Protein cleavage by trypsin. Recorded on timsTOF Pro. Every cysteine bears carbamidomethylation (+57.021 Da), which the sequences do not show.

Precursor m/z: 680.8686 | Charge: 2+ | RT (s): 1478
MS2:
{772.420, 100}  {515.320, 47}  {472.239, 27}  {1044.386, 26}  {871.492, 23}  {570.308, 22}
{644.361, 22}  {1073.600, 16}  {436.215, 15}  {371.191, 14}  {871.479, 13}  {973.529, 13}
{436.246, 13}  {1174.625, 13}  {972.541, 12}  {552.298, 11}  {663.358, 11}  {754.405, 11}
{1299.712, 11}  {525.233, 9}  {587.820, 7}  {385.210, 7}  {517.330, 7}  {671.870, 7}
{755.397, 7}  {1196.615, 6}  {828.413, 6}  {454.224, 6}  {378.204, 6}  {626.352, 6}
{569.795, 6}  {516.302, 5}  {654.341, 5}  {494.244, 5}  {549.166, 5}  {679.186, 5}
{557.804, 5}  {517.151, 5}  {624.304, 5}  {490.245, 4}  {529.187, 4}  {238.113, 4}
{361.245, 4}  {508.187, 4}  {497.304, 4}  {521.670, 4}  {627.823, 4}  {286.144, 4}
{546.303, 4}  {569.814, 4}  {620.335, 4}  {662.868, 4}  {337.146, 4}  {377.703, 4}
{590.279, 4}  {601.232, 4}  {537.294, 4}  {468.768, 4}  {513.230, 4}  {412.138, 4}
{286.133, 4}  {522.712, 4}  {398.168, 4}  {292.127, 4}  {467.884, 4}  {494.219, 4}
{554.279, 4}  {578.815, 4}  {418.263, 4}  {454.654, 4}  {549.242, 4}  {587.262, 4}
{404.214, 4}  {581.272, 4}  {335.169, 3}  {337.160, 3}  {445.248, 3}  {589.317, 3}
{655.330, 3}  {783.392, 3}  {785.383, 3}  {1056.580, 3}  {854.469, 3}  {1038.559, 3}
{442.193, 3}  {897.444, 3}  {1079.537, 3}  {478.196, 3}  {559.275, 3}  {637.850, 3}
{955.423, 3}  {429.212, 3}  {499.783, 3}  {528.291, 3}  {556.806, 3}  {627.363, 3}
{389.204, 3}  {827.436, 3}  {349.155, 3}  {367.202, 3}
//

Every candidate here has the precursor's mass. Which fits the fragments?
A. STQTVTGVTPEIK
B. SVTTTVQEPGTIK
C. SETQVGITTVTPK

B. Per candidate, the matched b and y ions number 0 for A, 15 for B and 0 for C.

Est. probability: 0.99
Assigned peaks:
- 772.420: y7+
- 515.320: y5+
- 472.239: b5-H2O+
- 871.492: y8+
- 644.361: y6+
- 1073.600: y10+
- 371.191: b4-H2O+
- 436.246: y8++
- 1174.625: y11+
- 972.541: y9+
- 754.405: y7-H2O+
- 587.820: y11++
- 671.870: prec-H2O++
- 755.397: y7-NH3+
- 1196.615: b12-H2O+
- 828.413: b8-H2O+
- 378.204: y7-NH3++
- 626.352: y6-H2O+
- 490.245: b5+
- 361.245: y3+
- 497.304: y5-H2O+
- 377.703: y7-H2O++
- 537.294: y10++
- 578.815: y11-H2O++
- 418.263: y4+
- 589.317: b6+
- 854.469: y8-NH3+
- 528.291: y10-H2O++
- 389.204: b4+